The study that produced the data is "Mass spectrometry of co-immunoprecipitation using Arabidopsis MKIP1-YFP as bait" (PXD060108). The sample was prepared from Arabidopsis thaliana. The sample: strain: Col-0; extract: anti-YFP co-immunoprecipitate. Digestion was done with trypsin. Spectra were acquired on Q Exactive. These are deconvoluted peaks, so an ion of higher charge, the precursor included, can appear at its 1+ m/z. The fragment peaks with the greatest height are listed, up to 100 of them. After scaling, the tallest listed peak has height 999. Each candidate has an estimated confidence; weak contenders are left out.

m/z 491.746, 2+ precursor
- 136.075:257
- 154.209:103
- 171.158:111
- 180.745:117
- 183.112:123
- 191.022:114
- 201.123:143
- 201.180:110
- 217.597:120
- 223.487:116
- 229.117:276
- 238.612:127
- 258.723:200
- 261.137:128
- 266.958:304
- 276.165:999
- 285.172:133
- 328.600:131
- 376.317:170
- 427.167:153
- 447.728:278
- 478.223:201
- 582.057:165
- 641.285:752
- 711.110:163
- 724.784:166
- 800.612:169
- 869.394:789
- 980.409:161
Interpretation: IDIYSDTR - secure
Modifications: none | Molecular formula: C42H67N11O16 | Monoisotopic mass: 981.4767 Da | Cleavages seen: 5 of 7 | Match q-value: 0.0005 | Precursor neutral mass: 981.477 Da
Annotated peaks: 136.075: imm. Y; 201.123: a2; 229.117: b2; 276.165: y2; 478.223: y4; 641.285: y5; 869.394: y7